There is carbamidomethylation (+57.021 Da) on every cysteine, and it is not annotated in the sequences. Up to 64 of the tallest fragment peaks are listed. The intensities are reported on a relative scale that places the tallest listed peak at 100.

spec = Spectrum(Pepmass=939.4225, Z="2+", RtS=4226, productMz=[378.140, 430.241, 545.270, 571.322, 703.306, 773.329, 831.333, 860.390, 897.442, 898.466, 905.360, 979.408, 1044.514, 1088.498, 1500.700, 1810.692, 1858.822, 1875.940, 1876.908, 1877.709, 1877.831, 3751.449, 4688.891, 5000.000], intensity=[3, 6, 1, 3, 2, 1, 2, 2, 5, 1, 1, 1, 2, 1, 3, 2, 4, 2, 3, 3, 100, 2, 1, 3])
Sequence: (-17.03)-QEHPDLSEVEWDPTGR - good
Modifications: cyclisation to pyroglutamate on the N-terminus | Calculated monoisotopic mass: 1876.8228 Da | Precursor error: +4.1 ppm | Matched intensity: 77% | Backbone bonds with an ion: 7 of 15 | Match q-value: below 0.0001
Peak labels: y(4) 430.241 | y(5) 545.270 | y(7) 860.390 | y(9) 1088.498 | y(13) 1500.700 | b(3) 378.140 | b(6) 703.306 | b(13) 2+ 773.329 | precursor 1877.831

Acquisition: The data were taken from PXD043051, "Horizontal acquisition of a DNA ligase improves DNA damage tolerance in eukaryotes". Organism of origin: Adineta vaga. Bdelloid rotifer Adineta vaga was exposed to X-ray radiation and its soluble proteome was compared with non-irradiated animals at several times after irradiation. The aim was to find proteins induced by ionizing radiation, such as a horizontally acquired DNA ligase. Sample details: material: whole animal soluble protein extract. Digestion protease: trypsin. The instrument used was timsTOF Pro.